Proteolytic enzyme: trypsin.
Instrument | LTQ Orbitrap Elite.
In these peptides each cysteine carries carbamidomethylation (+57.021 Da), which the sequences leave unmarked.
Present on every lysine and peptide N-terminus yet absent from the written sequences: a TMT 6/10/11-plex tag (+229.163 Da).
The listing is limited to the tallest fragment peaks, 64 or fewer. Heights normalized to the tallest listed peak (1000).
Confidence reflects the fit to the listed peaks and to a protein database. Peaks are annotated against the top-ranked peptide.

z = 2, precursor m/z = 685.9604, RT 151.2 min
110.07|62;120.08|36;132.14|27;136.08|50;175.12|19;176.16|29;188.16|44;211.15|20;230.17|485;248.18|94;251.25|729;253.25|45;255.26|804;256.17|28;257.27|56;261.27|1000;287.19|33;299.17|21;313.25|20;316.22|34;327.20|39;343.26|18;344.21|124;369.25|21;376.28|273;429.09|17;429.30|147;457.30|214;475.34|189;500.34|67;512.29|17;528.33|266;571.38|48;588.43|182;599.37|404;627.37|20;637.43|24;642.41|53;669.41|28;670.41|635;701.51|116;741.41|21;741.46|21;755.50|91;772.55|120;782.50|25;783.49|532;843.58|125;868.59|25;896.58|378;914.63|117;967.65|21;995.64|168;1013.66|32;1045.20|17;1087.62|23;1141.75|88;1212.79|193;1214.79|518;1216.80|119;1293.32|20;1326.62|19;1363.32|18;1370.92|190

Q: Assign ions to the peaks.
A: whole tag = 230.17 | internal LAA = 256.17 | b1 = 287.19 | a2 = 316.22 | internal LAAA = 327.20 | b2 = 344.21 | internal AALL = 369.25 | y1 = 376.28 | a3 = 429.30 | b3 = 457.30 | y2 = 475.34 | a4 = 500.34 | b4 = 528.33 | a5 = 571.38 | y3 = 588.43 | b5 = 599.37 | a6 = 642.41 | b6 = 670.41 | y4 = 701.51 | a7 = 755.50 | y5 = 772.55 | b7 = 783.49 | y6 = 843.58 | a8 = 868.59 | b8 = 896.58 | y7 = 914.63 | a9 = 967.65 | b9 = 995.64 | precursor = 1370.92

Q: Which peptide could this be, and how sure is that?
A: GGLAAALLVK (prob. 99%)

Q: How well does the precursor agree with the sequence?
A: The calculated value is m/z 685.9604, and the resulting error is 0.0 ppm.